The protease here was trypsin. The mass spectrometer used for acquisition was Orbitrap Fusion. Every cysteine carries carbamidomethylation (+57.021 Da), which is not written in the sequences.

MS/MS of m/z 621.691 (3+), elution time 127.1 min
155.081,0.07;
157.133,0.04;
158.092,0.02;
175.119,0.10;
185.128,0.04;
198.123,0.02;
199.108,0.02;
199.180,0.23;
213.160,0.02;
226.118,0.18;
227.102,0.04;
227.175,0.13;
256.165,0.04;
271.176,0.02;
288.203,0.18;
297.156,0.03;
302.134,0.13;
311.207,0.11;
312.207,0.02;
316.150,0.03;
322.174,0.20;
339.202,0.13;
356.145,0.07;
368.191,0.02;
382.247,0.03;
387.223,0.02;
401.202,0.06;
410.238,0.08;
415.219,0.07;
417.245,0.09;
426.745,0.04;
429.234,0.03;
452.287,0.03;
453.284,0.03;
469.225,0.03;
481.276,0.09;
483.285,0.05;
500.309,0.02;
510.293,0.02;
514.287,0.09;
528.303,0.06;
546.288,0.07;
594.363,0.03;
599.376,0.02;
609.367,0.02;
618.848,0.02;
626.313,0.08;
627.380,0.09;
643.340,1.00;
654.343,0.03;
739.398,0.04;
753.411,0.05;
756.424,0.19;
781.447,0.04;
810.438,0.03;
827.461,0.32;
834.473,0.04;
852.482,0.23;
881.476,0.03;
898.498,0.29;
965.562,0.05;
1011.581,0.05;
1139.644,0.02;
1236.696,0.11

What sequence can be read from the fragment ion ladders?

Precursor record: m/z 621.691 | charge 3+ | neutral mass 1862.051 Da.

Reading the y ions from the C-terminus, with water plus a proton (19.018) as the start:
y1 175.119: +156.101 = R
y2 288.203: +113.084 = L/I
y3 417.245: +129.042 = E
y4 546.288: +129.043 = E
y5 643.340: +97.052 = P
y6 756.424: +113.084 = L/I
y7 827.461: +71.037 = A
y8 898.498: +71.037 = A
y9 1011.581: +113.083 = L/I
y 1139.644: +128.063 = possibly Q, or A + G (order not shown)
y 1236.696: +97.052 = P
Remaining mass between the last y ion and MH+: 626.36 = a stretch that the mass alone does not identify

b ions in order from the N-terminus, measured from a proton (1.007):
b2 227.175: +226.168 = a gap consistent with L/I + L/I
b4 429.234: +202.059 = possibly A + M, or D + S (order not shown)
b5 528.303: +99.069 = V
b 781.447: +253.144 = possibly P + R (order not shown)
b 852.482: +71.035 = A
b 965.562: +113.080 = L/I

b 528.303 plus y 1236.696 differs from the neutral mass plus two protons by 99.07 = V
b 781.447 plus y 1139.644 differs from the neutral mass plus two protons by 57.03 = G

The steps fix [226.168][202.059]VVPGALAALPEELR, where a mass stands for residues that they leave open. Read L as L or I.

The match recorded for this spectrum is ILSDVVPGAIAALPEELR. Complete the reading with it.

226.168: IL, 226.168 by calculation
202.059: SD, 202.059 by calculation
Its calculated mass is 1862.051 Da, and the precursor gives 1862.051.

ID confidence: 0.99
Fragment ions: 155.081 = PG internal, 157.133 = AI-CO internal, 158.092 = y1-NH3, 175.119 = y1, 185.128 = AI internal, 199.108 = PE-CO internal, 199.180 = a2, 226.118 = PGA internal, 227.102 = PE internal, 227.175 = b2, 256.165 = AIA internal, 271.176 = y2-NH3, 288.203 = y2, 302.134 = SDV internal, 316.150 = LSD internal, 322.174 = y5^2, 339.202 = PGAI internal, 356.145 = PEE internal, 401.202 = SDVV internal, 410.238 = PGAIA internal, 415.219 = LSDV internal, 417.245 = y3, 429.234 = b4, 481.276 = PGAIAA internal, 500.309 = a5, 510.293 = b5-H2O, 528.303 = b5, 546.288 = y4, 618.848 = y12^2, 626.313 = y5-NH3, 643.340 = y5, 739.398 = y6-NH3, 756.424 = y6, 781.447 = b8, 810.438 = y7-NH3, 827.461 = y7, 834.473 = b9-H2O, 852.482 = b9, 881.476 = y8-NH3, 898.498 = y8, 965.562 = b10, 1011.581 = y9, 1139.644 = y11, 1236.696 = y12